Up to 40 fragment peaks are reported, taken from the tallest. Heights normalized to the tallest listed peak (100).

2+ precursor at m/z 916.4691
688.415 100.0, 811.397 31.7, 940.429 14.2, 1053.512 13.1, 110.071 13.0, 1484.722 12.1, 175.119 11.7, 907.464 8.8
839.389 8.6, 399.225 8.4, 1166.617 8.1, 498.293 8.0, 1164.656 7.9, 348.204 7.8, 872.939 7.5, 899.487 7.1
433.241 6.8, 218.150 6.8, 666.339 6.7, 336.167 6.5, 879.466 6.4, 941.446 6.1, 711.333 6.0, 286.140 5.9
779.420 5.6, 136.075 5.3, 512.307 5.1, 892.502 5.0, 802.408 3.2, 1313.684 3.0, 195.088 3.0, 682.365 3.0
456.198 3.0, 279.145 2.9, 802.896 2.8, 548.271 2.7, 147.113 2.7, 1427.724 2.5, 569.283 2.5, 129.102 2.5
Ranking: {"PIHGNFLLTGAYDNTAK": 0.99}
PTMs: none
Formula: C83H126N22O25
Calculated monoisotopic mass: 1830.9264 Da
Precursor error: -1.5 ppm
Matched intensity: 50%
Backbone bonds with an ion: 13 of 16
Source protein: U4/U6 small nuclear ribonucleoprotein Prp4 (PRPF4, O43172)
Protein positions: 459-475
Organism: Homo sapiens
Observed mass: 1830.924 Da
Assigned peaks: y1 at 147.113; y2 at 218.150; y4 at 433.241; y5 at 548.271; y6 at 711.333; y8 at 839.389; y9 at 940.429; y10 at 1053.512; y11 at 1166.617; y12 at 1313.684; y13 at 1427.724; y14 at 1484.722; y15 2+ at 811.397; b3 at 348.204; b6 at 666.339; b7 at 779.420; b8 at 892.502; y1-H2O at 129.102; y15-H2O 2+ at 802.408; y15-NH3 2+ at 802.896; prec-H2O 2+ at 907.464; internal-HG at 195.088; internal-HGNF at 456.198; immonium H at 110.071; immonium Y at 136.075

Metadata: Taxonomy: Homo sapiens. Fragmentation type: HCD.